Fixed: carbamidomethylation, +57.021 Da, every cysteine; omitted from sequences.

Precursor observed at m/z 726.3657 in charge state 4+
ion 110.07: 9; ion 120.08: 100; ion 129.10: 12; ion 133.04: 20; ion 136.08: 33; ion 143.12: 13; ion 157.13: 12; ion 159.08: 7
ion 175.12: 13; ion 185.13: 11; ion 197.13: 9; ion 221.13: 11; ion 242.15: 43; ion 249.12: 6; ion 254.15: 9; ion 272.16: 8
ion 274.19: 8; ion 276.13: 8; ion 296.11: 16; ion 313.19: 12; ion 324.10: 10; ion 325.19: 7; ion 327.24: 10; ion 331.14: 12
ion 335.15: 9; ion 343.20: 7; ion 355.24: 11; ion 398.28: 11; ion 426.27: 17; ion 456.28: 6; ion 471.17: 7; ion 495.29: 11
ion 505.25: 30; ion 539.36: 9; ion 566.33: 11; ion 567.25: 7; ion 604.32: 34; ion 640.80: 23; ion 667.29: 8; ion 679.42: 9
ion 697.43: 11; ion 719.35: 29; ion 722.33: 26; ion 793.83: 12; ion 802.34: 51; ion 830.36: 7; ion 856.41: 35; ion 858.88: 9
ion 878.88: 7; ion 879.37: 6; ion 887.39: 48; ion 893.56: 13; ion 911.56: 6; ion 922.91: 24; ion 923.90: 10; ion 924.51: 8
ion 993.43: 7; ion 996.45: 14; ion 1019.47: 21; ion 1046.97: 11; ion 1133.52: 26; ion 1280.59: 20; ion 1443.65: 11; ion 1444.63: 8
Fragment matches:
| m/z | ion |
|---|---|
| 175.12 | y1 |
| 335.15 | y2 |
| 505.25 | y4 |
| 604.32 | y5 |
| 719.35 | y6 |
| 856.41 | y7 |
| 1019.47 | y8 |
| 1133.52 | y9 |
| 1280.59 | y10 |
| 640.80 | y10^2+ |
| 1443.65 | y11 |
| 722.33 | y11^2+ |
| 802.34 | y12^2+ |
| 858.88 | y13^2+ |
| 887.39 | y14^2+ |
| 922.91 | y15^2+ |
| 996.45 | y16^2+ |
| 1046.97 | y17^2+ |
| 242.15 | b3 |
| 426.27 | b5 |
| 539.36 | b6 |
| 697.43 | b8 |
| 911.56 | b10 |
| 793.83 | y12-NH3^2+ |
| 878.88 | y14-NH3^2+ |
| 679.42 | b8-H2O |
| 398.28 | a5 |
| 157.13 | internal LA-CO |
| 159.08 | internal SA |
| 185.13 | internal LA |
| 221.13 | internal TF-CO |
| 249.12 | internal TF |
| 254.15 | internal ALS-H2O |
| 272.16 | internal ALS |
| 276.13 | internal FAG |
| 296.11 | internal CY-CO |
| 324.10 | internal CY |
| 331.14 | internal GLC |
| 343.20 | internal ALSA |
| 471.17 | internal CYF |
| 110.07 | imm. H |
| 120.08 | imm. F |
| 133.04 | imm. C(cam) |
| 136.08 | imm. Y |
Candidate: AGLLALSALTFAGLCYFNYHDVGICR (almost certain)
Chemical formula: C132H200N34O36S2; Theoretical neutral mass: 2901.4306 Da; Precursor mass error: +1.1 ppm; Protein: Succinate dehydrogenase [ubiquinone] cytochrome b small subunit, mitochondrial (Sdhd, Q9CXV1); Organism: Mus musculus; Precursor neutral mass: 2901.434 Da

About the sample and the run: The sample was prepared from Mus musculus. Sample conditions: genotype: wild type; material: heart; extract: integral membrane fraction (carbonate-extracted); time: adult. Digestion of the proteins employed trypsin.